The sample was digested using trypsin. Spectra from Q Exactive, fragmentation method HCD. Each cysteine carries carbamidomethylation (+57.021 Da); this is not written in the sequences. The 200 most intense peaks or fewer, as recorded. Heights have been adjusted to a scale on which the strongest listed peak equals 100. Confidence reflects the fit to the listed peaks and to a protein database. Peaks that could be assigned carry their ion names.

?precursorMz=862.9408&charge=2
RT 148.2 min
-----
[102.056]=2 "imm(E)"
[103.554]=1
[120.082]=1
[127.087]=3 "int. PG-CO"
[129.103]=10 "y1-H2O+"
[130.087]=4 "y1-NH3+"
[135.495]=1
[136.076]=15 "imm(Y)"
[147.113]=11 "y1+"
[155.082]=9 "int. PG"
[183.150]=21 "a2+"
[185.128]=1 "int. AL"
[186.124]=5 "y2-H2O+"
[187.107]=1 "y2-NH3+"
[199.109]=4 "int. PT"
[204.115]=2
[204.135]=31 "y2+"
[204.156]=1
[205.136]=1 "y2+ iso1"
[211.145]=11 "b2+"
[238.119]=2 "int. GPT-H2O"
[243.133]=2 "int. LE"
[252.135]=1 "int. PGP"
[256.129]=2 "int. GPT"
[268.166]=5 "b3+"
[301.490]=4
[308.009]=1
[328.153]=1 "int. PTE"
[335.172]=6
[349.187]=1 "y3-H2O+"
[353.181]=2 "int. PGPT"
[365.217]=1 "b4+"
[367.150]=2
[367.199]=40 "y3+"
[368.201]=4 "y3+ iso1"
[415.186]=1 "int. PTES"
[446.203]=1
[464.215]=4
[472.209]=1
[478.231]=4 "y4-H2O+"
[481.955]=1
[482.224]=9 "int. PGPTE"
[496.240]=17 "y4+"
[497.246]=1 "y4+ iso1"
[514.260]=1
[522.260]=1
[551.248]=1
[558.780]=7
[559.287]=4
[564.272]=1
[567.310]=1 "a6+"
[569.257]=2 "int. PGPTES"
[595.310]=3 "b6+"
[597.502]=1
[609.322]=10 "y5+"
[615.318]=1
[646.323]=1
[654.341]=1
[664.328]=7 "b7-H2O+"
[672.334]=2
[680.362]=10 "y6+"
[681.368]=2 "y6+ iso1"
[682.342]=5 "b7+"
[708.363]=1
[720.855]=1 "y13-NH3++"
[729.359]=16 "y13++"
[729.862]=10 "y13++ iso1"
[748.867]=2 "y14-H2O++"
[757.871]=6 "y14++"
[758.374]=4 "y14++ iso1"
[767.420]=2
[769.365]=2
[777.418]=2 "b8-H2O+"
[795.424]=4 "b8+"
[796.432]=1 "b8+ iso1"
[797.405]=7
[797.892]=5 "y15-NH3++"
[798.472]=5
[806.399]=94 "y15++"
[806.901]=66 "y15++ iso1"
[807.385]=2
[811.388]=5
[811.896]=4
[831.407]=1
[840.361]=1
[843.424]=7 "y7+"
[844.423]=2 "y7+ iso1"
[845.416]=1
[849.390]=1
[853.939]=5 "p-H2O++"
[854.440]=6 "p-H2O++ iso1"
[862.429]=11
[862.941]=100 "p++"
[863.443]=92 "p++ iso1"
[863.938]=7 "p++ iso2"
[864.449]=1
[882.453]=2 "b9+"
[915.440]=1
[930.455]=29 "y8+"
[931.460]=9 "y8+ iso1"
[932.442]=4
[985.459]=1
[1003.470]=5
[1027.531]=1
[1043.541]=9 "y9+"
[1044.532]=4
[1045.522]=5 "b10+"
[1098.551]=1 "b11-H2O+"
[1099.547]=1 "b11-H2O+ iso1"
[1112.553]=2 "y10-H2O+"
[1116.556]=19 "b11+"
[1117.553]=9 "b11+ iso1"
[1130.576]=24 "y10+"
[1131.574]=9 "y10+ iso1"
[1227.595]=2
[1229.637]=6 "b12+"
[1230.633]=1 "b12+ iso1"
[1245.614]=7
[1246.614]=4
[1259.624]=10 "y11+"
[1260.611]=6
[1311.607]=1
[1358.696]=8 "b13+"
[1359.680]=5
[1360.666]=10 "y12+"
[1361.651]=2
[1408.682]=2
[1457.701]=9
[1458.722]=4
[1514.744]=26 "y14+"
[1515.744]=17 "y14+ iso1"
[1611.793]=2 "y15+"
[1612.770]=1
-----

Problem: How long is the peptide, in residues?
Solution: 16 residues in total.

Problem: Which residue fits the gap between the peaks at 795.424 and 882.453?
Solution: The gap comes to 87.029. The residue that fits is serine (S), residue mass 87.032.

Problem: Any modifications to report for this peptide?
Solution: The answer is no.

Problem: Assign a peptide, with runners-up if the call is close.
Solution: LPGPTESISYALEYGK
Probability: 0.99
Other possibilities: none

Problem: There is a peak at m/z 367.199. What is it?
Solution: m/z 367.199: y3+, the last 3 residues (YGK), charge 1+.